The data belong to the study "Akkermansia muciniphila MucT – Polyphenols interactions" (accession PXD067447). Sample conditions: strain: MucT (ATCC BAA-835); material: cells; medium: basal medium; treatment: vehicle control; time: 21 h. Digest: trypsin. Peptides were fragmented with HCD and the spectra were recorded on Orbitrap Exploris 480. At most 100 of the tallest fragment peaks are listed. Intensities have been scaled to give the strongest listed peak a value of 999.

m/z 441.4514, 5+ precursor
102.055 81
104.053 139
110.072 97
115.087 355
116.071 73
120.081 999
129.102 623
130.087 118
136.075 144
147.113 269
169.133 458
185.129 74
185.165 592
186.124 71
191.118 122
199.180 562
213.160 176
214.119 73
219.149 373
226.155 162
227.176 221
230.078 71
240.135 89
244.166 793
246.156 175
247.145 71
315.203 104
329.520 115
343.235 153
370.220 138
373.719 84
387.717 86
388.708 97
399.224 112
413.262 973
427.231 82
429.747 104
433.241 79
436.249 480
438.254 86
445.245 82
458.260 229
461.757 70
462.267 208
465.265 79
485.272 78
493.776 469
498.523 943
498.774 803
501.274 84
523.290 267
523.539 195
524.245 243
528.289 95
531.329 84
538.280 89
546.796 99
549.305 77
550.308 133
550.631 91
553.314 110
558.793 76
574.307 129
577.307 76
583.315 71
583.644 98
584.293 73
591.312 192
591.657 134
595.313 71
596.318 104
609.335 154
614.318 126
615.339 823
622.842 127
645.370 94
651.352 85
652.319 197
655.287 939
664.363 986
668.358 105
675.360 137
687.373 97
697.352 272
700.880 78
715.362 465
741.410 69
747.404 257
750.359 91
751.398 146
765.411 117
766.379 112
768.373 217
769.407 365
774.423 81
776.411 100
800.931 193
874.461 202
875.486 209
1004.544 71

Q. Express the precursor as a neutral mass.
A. Applying (m/z − 1.00728) × 5 yields 2202.221 Da.

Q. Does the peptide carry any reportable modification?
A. The answer is no.

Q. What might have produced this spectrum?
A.
  IVFADRGKVNVEKGVEFAPK - almost certain

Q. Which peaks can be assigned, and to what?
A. 120.081 = Imm-F; 664.363 = y18+++; 615.339 = y17+++; 244.166 = y2; 129.102 = y1-H2O; 185.165 = a2; 493.776 = y9-H2O++; 147.113 = y1; 747.404 = y7; 875.486 = y8; 462.267 = y4; 591.312 = y5; 213.160 = b2; 226.155 = y2-H2O; 609.335 = y11++; 591.657 = y16+++; 130.087 = y1-NH3; 553.314 = y15+++; 315.203 = y3; 429.747 = y8-NH3++; 528.289 = b5-H2O; 438.254 = y8++; 445.245 = y4-NH3; 102.055 = Imm-E; 485.272 = b9-NH3++; 1004.544 = y9; 741.410 = b7-H2O

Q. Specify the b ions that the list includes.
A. b2.